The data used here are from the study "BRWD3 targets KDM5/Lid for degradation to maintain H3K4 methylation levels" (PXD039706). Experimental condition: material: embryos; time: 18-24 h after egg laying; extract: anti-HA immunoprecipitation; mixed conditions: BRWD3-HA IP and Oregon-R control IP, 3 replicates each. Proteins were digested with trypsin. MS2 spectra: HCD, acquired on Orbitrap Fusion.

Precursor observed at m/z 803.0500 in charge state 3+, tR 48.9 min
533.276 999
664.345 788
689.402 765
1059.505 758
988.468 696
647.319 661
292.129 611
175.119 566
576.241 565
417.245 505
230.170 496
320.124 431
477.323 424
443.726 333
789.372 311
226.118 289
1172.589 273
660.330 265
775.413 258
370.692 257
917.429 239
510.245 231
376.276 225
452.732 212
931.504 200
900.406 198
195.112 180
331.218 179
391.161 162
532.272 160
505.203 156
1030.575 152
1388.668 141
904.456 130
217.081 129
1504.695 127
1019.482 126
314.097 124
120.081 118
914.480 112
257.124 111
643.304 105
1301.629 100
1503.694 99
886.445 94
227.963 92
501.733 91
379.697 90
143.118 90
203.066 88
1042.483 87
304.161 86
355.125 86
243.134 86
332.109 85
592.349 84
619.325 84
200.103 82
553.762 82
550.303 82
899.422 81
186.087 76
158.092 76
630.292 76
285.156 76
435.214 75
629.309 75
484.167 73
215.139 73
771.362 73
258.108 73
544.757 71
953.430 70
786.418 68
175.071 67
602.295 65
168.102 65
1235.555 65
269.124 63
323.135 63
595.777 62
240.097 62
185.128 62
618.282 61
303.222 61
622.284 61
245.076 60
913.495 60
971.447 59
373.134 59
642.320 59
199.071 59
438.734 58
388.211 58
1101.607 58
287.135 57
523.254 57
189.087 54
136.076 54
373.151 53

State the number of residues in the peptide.
19 residues in total.

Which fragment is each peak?
* 175.119 = y1 +R
* 304.161 = y2 +E
* 417.245 = y3 +L
* 532.272 = y4 +D
* 660.330 = y5 +Q
* 789.372 = y6 +E
* 917.429 = y7 +Q
* 988.468 = y8 +A
* 1059.505 = y9 +A
* 1172.589 = y10 +L
* 1301.629 = y11 +E
* 1388.668 = y12 +S
* 1503.694 = y13 +D
* 189.087 = b2 +TS
* 775.413 = b5 +DNK[TMT6plex]
* 388.211 = b5++
* 904.456 = b6 +E
* 452.732 = b6++
* 1019.482 = b7 +D
* 510.245 = b7++
* 553.762 = b8++ +S
* 1235.555 = b9 +E
* 618.282 = b9++
* 158.092 = y1-NH3
* 287.135 = y2-NH3
* 642.320 = y5-H2O
* 643.304 = y5-NH3
* 771.362 = y6-H2O
* 899.422 = y7-H2O
* 900.406 = y7-NH3
* 971.447 = y8-NH3
* 1042.483 = y9-NH3
* 379.697 = b5-NH3++
* 886.445 = b6-H2O
* 443.726 = b6-H2O++
* 501.733 = b7-NH3++
* 544.757 = b8-H2O++
* 314.097 = int(EDS-H2O)
* 332.109 = int(EDS)
* 355.125 = int(EQD-H2O)
* 373.134 = int(EQD)
* 230.170 = cleaved tag
* 1504.695 = y13 isotope

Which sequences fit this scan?
TSDNK[TMT6plex]EDSELAAQEQDLER - confident

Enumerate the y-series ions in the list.
y1, y2, y3, y4, y5, y6, y7, y8, y9, y10, y11, y12 and y13.

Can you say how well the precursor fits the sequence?
-2.8 ppm, based on a calculated m/z of 803.0523.

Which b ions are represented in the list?
b2, b5, b6, b7, b8 and b9.